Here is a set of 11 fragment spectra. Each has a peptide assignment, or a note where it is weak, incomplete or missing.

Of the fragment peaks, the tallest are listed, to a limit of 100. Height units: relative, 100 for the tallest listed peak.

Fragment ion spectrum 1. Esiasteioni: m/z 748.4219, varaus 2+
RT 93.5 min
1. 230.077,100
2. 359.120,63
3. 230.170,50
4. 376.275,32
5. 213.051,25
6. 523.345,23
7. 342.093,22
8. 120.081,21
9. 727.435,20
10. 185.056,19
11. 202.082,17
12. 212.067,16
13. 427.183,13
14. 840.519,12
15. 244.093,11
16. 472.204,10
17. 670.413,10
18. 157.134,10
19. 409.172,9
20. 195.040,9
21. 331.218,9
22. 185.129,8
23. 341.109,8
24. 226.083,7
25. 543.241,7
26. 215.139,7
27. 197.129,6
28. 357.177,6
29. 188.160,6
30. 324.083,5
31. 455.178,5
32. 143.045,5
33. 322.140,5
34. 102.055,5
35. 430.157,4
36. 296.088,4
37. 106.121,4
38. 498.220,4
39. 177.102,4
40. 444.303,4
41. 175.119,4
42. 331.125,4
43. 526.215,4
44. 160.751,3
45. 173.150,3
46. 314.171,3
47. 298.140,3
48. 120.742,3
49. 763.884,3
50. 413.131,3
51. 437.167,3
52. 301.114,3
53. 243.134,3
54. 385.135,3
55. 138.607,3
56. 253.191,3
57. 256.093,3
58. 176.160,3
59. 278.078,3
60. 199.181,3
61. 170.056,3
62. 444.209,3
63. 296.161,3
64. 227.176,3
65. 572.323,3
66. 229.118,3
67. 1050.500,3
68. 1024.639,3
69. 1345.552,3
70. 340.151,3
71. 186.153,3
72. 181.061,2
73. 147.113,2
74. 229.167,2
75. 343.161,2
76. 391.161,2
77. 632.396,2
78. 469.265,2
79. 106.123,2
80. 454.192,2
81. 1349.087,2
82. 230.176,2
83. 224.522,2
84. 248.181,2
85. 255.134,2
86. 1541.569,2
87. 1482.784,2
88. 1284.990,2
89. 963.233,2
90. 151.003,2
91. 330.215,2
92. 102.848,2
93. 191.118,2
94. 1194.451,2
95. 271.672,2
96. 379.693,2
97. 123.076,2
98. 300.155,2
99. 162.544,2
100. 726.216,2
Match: DNEIAIIGFFK[+229.1629]
P(correct): 99%
Identified fragments:
m/z 102.055: Imm-E
m/z 120.081: Imm-F
m/z 157.134: internal-IA-CO
m/z 185.129: internal-IA
m/z 199.181: internal-II-CO
m/z 202.082: a2
m/z 212.067: b2-H2O
m/z 213.051: b2-NH3
m/z 215.139: internal-EI-CO
m/z 226.083: internal-NE-H2O
m/z 227.176: internal-II
m/z 230.077: b2
m/z 230.170: intact tag
m/z 243.134: internal-EI
m/z 244.093: internal-NE
m/z 296.161: internal-EIA-H2O
m/z 314.171: internal-EIA
m/z 331.125: a3
m/z 341.109: b3-H2O
m/z 342.093: b3-NH3
m/z 357.177: internal-NEI
m/z 359.120: b3
m/z 376.275: y1
m/z 444.209: a4
m/z 454.192: b4-H2O
m/z 455.178: b4-NH3
m/z 472.204: b4
m/z 523.345: y2
m/z 526.215: b5-NH3
m/z 543.241: b5
m/z 670.413: y3
m/z 727.435: y4
m/z 840.519: y5
m/z 1024.639: y7

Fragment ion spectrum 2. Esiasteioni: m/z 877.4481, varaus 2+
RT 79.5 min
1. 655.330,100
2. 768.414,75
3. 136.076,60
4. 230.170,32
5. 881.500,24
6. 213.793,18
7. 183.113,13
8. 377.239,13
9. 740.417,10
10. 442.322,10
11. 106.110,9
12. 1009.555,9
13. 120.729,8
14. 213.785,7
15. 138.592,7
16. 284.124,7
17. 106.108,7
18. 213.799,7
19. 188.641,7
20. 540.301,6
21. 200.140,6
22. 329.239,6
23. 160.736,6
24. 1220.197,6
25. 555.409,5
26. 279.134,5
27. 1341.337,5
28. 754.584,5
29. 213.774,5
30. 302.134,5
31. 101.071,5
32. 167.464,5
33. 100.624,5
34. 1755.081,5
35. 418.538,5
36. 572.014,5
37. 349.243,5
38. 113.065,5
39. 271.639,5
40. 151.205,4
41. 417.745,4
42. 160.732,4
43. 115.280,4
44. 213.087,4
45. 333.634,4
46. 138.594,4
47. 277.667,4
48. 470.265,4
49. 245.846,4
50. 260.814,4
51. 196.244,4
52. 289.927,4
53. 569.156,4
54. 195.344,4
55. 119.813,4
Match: [+229.1629]-FYDLIQVDSVYY
P(correct): 98%
Identified fragments:
m/z 101.071: Imm-Q
m/z 136.076: Imm-Y
m/z 230.170: intact tag
m/z 284.124: internal-VDS-H2O
m/z 302.134: internal-VDS
m/z 349.243: a1
m/z 377.239: b1
m/z 470.265: internal-DLIQ
m/z 540.301: b2
m/z 655.330: b3
m/z 740.417: a4
m/z 768.414: b4
m/z 881.500: b5
m/z 1009.555: b6

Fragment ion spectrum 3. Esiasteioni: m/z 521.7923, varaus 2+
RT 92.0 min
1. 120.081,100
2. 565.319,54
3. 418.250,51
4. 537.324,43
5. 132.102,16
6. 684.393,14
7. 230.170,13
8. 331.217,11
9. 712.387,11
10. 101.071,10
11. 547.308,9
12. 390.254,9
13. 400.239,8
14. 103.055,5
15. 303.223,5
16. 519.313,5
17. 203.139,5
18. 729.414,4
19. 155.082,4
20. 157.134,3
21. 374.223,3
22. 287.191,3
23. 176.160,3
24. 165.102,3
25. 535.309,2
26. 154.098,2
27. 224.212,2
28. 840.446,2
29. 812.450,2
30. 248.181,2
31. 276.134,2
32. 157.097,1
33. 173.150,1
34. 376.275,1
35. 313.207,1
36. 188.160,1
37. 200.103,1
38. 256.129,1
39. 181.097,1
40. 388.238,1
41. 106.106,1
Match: [+229.1629]-TSFFQAL
P(correct): 98%
Identified fragments:
m/z 101.071: Imm-Q
m/z 120.081: Imm-F
m/z 132.102: y1
m/z 200.103: internal-QA
m/z 203.139: y2
m/z 230.170: intact tag
m/z 276.134: internal-FQ
m/z 303.223: a1
m/z 331.217: b1
m/z 390.254: a2
m/z 400.239: b2-H2O
m/z 418.250: b2
m/z 537.324: a3
m/z 547.308: b3-H2O
m/z 565.319: b3
m/z 684.393: a4
m/z 712.387: b4
m/z 812.450: a5
m/z 840.446: b5

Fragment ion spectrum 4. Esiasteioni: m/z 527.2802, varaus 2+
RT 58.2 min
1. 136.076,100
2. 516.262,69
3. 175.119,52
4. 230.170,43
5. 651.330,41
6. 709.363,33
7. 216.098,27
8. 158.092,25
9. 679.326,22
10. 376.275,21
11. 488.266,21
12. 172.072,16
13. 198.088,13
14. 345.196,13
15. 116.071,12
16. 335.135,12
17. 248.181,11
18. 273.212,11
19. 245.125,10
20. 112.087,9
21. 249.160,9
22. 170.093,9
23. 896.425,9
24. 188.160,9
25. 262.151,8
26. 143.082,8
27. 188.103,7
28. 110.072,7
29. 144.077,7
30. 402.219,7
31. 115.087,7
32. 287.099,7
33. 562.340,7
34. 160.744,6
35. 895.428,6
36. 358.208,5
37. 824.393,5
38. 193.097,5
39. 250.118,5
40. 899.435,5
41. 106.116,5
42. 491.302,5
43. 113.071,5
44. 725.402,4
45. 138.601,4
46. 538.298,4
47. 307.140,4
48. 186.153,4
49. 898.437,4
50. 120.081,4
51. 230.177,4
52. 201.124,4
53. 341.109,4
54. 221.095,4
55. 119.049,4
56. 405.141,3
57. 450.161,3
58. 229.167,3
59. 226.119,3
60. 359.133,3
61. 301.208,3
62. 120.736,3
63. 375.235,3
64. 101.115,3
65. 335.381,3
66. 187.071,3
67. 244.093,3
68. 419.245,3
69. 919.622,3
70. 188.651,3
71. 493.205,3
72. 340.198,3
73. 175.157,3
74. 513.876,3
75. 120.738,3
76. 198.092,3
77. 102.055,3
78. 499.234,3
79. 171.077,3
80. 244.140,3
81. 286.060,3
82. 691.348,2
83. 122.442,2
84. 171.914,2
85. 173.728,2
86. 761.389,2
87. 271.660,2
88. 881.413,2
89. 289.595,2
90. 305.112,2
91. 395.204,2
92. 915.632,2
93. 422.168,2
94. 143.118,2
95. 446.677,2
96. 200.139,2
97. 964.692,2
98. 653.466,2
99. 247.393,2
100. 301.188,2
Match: [+229.1629]-DGNYLSR
P(correct): 99%
Identified fragments:
m/z 112.087: Imm-R-NH3
m/z 136.076: Imm-Y
m/z 144.077: internal-GN-CO
m/z 158.092: y1-NH3
m/z 172.072: internal-GN
m/z 175.119: y1
m/z 201.124: internal-LS
m/z 230.170: intact tag
m/z 244.140: y2-H2O
m/z 245.125: y2-NH3
m/z 262.151: y2
m/z 335.135: internal-GNY
m/z 345.196: b1
m/z 358.208: y3-NH3
m/z 375.235: y3
m/z 402.219: b2
m/z 488.266: a3
m/z 499.234: b3-NH3
m/z 516.262: b3
m/z 538.298: y4
m/z 651.330: a4
m/z 679.326: b4
m/z 691.348: y6-H2O
m/z 709.363: y6

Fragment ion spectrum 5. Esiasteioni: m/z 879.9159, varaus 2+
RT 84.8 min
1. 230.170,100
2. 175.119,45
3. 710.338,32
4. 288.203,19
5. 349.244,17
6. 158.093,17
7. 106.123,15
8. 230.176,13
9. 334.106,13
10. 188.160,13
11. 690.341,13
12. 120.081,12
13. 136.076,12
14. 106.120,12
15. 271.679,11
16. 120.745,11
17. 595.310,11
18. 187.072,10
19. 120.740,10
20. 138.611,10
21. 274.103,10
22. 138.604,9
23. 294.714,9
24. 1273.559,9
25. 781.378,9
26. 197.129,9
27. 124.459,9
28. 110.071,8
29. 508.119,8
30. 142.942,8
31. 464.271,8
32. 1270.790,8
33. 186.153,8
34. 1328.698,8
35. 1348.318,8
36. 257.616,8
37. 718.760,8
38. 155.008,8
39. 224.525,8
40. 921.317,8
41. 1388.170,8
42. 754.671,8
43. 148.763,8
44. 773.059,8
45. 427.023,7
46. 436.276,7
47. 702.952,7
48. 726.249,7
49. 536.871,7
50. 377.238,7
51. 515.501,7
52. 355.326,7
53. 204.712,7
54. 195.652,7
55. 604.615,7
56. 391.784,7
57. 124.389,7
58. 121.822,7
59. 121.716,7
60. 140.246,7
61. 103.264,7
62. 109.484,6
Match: [+229.1629]-FSMDLMDESGEIR
P(correct): 99%
Identified fragments:
m/z 120.081: Imm-F
m/z 158.093: y1-NH3
m/z 175.119: y1
m/z 230.170: intact tag
m/z 274.103: internal-ESG
m/z 288.203: y2
m/z 334.106: internal-SMD
m/z 349.244: a1
m/z 377.238: b1
m/z 436.276: a2
m/z 464.271: b2
m/z 595.310: b3
m/z 690.341: y6
m/z 710.338: b4

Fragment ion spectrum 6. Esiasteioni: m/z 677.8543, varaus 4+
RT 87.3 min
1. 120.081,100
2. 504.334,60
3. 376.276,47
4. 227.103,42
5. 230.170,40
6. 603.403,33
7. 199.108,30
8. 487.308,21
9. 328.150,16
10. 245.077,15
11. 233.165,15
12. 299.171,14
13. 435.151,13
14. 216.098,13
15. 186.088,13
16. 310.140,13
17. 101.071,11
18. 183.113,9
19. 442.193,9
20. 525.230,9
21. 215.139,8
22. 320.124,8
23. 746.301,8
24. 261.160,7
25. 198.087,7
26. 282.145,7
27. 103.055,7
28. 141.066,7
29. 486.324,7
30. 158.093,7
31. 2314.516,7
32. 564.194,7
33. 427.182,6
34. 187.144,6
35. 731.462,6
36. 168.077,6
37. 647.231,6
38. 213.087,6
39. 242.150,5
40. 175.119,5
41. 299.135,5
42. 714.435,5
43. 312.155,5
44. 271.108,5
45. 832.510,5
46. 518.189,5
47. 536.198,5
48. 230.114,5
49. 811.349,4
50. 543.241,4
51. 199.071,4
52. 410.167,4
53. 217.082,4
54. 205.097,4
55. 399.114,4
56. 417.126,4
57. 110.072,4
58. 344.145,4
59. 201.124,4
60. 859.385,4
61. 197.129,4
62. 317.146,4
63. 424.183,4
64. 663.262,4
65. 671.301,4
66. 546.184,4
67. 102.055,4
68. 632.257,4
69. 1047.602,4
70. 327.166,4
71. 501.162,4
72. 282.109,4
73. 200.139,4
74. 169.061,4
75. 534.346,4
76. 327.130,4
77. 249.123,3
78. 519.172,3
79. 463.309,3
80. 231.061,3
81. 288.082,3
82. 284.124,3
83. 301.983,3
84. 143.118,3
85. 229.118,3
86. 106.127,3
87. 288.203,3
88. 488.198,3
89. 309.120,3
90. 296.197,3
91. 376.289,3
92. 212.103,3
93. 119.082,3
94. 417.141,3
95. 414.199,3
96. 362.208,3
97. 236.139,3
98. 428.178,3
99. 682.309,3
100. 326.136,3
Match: FGDDEVTIFIQGLPETNTQVQK[+229.1629]
P(correct): 99%
Identified fragments:
m/z 101.071: Imm-Q
m/z 102.055: Imm-E
m/z 120.081: Imm-F
m/z 205.097: b2
m/z 230.170: intact tag
m/z 288.082: internal-GDD
m/z 299.135: internal-TNT-H2O
m/z 299.171: internal-IQG
m/z 310.140: internal-PET-H2O
m/z 317.146: internal-TNT
m/z 320.124: b3
m/z 326.136: internal-DEV-H2O
m/z 328.150: internal-PET
m/z 344.145: internal-DEV
m/z 362.208: internal-TIF
m/z 376.276: y1
m/z 417.126: internal-GDDE
m/z 417.141: b4-H2O
m/z 435.151: b4
m/z 442.193: internal-PETN
m/z 486.324: y2-H2O
m/z 487.308: y2-NH3
m/z 504.334: y2
m/z 536.198: a5
m/z 543.241: internal-PETNT
m/z 546.184: b5-H2O
m/z 564.194: b5
m/z 603.403: y3
m/z 663.262: b6
m/z 671.301: internal-PETNTQ
m/z 714.435: y4-NH3
m/z 731.462: y4
m/z 746.301: b7-H2O
m/z 832.510: y5
m/z 859.385: b8-H2O
m/z 1047.602: y7

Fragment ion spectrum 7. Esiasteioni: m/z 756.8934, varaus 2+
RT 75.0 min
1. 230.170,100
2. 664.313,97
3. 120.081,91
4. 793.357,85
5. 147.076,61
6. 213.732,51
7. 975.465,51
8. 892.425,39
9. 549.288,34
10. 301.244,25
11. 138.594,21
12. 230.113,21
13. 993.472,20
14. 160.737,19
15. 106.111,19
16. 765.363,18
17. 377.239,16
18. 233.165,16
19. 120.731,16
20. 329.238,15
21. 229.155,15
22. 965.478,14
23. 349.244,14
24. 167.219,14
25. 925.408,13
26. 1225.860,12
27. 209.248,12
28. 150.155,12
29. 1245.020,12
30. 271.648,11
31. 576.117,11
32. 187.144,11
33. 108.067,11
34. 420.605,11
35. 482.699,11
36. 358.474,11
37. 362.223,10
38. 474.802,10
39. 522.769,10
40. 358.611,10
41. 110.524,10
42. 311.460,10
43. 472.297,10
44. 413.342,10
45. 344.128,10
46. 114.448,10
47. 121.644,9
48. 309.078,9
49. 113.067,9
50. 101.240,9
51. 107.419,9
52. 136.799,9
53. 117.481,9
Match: [+229.1629]-FGDDEVTIFIQ
P(correct): 99%
Identified fragments:
m/z 120.081: Imm-F
m/z 147.076: y1
m/z 230.170: intact tag
m/z 349.244: a1
m/z 377.239: b1
m/z 549.288: b3
m/z 664.313: b4
m/z 765.363: a5
m/z 793.357: b5
m/z 892.425: b6
m/z 965.478: a7
m/z 975.465: b7-H2O
m/z 993.472: b7

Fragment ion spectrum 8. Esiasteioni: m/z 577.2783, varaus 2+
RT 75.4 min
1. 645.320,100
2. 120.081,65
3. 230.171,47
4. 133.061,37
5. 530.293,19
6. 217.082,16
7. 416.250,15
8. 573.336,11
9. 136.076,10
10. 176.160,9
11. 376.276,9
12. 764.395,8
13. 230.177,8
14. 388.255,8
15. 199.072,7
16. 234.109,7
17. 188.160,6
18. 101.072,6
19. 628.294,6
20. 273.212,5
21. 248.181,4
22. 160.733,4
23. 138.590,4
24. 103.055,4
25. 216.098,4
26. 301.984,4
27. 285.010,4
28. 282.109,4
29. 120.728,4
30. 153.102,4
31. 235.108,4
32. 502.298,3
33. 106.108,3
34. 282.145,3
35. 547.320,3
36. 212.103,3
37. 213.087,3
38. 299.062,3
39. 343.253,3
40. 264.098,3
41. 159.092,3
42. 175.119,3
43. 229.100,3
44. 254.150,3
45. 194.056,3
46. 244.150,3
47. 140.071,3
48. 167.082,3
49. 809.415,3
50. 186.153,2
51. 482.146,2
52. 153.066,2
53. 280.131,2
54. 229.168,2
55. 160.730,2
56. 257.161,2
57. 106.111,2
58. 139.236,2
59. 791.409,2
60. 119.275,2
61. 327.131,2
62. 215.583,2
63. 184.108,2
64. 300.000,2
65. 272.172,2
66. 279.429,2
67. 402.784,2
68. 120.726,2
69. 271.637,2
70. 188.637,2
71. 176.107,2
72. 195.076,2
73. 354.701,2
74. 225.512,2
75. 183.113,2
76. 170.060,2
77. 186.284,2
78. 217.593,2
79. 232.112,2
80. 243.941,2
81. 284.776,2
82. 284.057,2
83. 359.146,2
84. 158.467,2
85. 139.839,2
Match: [+229.1629]-WNDFQTN
P(correct): 85%
Could also be: other (15%)
Identified fragments:
m/z 101.072: Imm-Q
m/z 120.081: Imm-F
m/z 133.061: y1
m/z 159.092: Imm-W
m/z 216.098: y2-H2O
m/z 217.082: y2-NH3
m/z 230.171: intact tag
m/z 234.109: y2
m/z 388.255: a1
m/z 416.250: b1
m/z 502.298: a2
m/z 530.293: b2
m/z 628.294: b3-NH3
m/z 645.320: b3

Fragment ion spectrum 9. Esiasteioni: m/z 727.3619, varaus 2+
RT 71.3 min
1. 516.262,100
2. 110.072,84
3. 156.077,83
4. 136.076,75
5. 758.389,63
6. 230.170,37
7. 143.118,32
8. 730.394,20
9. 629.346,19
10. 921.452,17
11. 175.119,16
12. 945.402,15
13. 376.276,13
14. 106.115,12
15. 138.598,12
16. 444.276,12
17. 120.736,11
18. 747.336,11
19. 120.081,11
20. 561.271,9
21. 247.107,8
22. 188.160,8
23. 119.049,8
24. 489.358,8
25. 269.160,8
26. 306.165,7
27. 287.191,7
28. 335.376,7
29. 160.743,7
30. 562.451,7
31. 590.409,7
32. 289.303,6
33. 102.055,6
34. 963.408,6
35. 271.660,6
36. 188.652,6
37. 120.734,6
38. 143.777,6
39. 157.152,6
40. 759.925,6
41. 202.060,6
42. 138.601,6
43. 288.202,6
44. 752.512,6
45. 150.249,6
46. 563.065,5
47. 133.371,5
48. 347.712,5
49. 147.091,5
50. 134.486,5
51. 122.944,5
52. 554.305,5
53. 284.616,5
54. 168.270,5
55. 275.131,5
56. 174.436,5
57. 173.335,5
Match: [+229.1629]-GNDIEYYTIH
P(correct): 99%
Identified fragments:
m/z 102.055: Imm-E
m/z 110.072: Imm-H
m/z 136.076: Imm-Y
m/z 156.077: y1
m/z 230.170: intact tag
m/z 269.160: y2
m/z 287.191: b1
m/z 516.262: b3
m/z 629.346: b4
m/z 730.394: a5
m/z 758.389: b5
m/z 921.452: b6

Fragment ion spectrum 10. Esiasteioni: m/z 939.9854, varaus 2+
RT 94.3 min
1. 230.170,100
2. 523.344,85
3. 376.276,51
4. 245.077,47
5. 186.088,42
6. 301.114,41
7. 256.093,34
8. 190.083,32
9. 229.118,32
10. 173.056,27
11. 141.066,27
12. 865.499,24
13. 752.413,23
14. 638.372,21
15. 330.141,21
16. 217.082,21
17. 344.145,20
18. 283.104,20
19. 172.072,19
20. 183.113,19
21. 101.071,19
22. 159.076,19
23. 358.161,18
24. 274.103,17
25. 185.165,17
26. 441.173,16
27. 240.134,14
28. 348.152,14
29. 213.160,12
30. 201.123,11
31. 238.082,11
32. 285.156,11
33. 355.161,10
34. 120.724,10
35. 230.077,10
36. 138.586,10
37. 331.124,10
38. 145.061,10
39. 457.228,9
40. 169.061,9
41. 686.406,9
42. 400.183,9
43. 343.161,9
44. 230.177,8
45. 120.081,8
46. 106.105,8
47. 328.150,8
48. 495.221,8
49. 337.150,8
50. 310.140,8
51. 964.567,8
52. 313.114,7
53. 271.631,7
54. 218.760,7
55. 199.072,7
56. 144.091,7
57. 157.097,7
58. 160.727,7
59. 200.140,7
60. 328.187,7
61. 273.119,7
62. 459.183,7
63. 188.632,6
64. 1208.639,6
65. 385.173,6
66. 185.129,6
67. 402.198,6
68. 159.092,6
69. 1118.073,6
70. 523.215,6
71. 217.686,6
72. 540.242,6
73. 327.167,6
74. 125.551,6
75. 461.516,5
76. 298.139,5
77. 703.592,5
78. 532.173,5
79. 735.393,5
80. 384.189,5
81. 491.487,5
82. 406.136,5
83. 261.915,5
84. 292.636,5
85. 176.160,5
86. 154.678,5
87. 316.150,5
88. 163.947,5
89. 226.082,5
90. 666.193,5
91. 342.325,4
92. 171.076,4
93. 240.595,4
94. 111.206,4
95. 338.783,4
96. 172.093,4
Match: GTDGQVIDEVINDFK[+229.1629]
P(correct): 99%
Identified fragments:
m/z 101.071: Imm-Q
m/z 120.081: Imm-F
m/z 141.066: b2-H2O
m/z 159.076: b2
m/z 230.170: intact tag
m/z 256.093: b3-H2O
m/z 274.103: b3
m/z 285.156: internal-GQV
m/z 301.114: internal-DGQ
m/z 313.114: b4-H2O
m/z 328.187: internal-VID
m/z 331.124: b4
m/z 343.161: internal-IND
m/z 344.145: internal-DEV
m/z 358.161: internal-IDE
m/z 376.276: y1
m/z 400.183: internal-DGQV
m/z 441.173: b5-H2O
m/z 457.228: internal-VIDE
m/z 459.183: b5
m/z 523.344: y2
m/z 540.242: b6-H2O
m/z 638.372: y3
m/z 735.393: y4-NH3
m/z 752.413: y4
m/z 865.499: y5
m/z 964.567: y6
m/z 1208.639: y8

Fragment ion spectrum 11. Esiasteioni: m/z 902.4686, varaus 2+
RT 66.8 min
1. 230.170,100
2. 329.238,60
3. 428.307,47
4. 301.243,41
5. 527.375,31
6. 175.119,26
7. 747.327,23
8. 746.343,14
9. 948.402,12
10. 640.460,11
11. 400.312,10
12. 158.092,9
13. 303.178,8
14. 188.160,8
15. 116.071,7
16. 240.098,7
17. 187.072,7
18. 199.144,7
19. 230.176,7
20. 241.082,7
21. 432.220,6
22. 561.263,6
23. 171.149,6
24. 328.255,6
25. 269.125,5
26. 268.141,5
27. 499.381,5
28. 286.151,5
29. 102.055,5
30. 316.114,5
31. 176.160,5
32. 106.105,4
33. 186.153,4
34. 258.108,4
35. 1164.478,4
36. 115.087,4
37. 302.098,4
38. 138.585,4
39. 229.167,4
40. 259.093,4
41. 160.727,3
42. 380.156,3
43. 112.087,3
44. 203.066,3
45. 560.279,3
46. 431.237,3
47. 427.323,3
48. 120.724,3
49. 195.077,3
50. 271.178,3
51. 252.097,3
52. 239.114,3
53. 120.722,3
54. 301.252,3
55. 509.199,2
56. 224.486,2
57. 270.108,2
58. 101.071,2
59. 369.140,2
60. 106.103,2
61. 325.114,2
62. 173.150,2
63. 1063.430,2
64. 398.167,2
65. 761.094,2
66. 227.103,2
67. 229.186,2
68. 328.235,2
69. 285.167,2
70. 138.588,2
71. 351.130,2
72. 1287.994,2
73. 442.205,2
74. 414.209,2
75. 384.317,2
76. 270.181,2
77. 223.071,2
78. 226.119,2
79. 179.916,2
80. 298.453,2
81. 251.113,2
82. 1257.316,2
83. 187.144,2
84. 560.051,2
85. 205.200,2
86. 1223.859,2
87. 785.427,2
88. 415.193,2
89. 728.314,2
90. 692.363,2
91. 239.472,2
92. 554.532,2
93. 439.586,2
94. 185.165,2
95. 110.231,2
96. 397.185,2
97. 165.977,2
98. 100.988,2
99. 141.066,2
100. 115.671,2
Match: [+229.1629]-VVVLTNSDGEEQ[+0.9840]QR
P(correct): 45%
Could also be: [+229.1629]-VVVLTN[+0.9840]SDGEEQQR (45%)
Localization is not certain.
Identified fragments, taking the likeliest candidate:
m/z 101.071: Imm-Q
m/z 102.055: Imm-E
m/z 112.087: Imm-R-NH3
m/z 158.092: y1-NH3
m/z 171.149: internal-VV-CO
m/z 175.119: y1
m/z 187.072: internal-GE
m/z 199.144: internal-VV
m/z 203.066: internal-SD
m/z 230.170: intact tag
m/z 241.082: internal-EE-H2O
m/z 258.108: internal-Q[+0.9840]Q
m/z 259.093: internal-EE
m/z 285.167: y2-H2O
m/z 286.151: y2-NH3
m/z 301.243: a1
m/z 302.098: internal-DGE
m/z 303.178: y2
m/z 316.114: internal-GEE
m/z 329.238: b1
m/z 400.312: a2
m/z 414.209: y3-H2O
m/z 415.193: y3-NH3
m/z 428.307: b2
m/z 432.220: y3
m/z 499.381: a3
m/z 527.375: b3
m/z 561.263: y4
m/z 640.460: b4
m/z 747.327: y6
m/z 1063.430: y9
m/z 1164.478: y10

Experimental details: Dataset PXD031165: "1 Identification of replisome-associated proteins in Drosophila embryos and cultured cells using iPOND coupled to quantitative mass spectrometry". The material is from Drosophila melanogaster. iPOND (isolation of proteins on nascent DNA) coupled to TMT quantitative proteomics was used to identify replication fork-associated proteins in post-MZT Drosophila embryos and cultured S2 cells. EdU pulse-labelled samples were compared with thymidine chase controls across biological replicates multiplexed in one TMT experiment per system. EdU pulse (about 10 min) or thymidine chase (30 min), formaldehyde fixation, click biotinylation, streptavidin capture; trypsin digestion, TMT10plex labelling, MudPIT LC-MS/MS on Exploris 480 (embryos) or Q Exactive HF (S2 cells), Proteome Discoverer search results. Recorded for this sample: material: whole embryos; time: 3-5 h after egg laying (post-MZT); extract: iPOND streptavidin pull-down of EdU-labelled nascent chromatin; multiplexed conditions: EdU pulse and thymidine chase replicates. Proteins were digested with trypsin. Ions fragmented via HCD.